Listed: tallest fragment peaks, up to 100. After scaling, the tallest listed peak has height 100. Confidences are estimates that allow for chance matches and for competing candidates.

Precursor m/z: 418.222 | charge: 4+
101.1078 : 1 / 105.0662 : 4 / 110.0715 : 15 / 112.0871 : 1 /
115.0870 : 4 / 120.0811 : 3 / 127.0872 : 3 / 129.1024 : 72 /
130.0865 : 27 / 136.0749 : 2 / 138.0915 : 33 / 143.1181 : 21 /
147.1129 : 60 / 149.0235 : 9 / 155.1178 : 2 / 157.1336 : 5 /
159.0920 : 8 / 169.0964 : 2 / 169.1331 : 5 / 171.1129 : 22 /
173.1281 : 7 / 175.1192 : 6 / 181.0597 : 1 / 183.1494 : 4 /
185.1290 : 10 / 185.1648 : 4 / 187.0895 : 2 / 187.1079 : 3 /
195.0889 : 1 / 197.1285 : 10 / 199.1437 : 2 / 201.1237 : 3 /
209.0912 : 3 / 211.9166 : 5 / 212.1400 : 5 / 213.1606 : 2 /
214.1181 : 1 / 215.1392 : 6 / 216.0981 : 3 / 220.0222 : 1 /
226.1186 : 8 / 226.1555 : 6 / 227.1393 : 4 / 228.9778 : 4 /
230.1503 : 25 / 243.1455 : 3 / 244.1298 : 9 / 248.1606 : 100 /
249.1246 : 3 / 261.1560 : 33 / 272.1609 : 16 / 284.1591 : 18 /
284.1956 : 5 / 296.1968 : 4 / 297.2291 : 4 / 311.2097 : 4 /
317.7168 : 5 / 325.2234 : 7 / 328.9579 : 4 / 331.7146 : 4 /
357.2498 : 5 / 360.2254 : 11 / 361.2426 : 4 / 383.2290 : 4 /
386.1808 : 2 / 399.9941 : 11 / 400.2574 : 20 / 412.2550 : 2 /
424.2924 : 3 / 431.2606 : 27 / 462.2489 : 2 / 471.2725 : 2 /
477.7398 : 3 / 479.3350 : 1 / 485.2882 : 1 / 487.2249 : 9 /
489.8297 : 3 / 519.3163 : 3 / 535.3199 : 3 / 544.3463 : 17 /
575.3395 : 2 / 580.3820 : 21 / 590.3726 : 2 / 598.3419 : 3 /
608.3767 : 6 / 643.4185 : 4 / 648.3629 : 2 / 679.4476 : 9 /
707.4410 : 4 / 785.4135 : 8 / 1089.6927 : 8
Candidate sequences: {"TNRDIVWHEASITK": "99%"}
Protein match: Probable adenylyl-sulfate kinase (cysC, O34577)
Organism: Bacillus subtilis
Precursor neutral mass: 1668.859 Da
Fragment ions:
101.1078,K immonium
110.0715,H immonium
112.0871,R-NH3 immonium
129.1024,y1-H2O
130.0865,y1-NH3
147.1129,y1
159.0920,W immonium
216.0981,b2
230.1503,y2-H2O
248.1606,y2
272.1609,internal ASI
361.2426,y3
386.1808,internal NRD
477.7398,y8-NH3^2
487.2249,b4
519.3163,y5
648.3629,y6
785.4135,y7

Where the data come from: Organism of origin: Bacillus subtilis subsp. subtilis str. 168. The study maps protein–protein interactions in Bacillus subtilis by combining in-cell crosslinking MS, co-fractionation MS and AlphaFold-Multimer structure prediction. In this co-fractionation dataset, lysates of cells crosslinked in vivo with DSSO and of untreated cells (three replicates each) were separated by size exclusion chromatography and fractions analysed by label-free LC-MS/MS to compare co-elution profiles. Sample details: strain: 168. Protein digestion was performed with trypsin. Run on Q Exactive.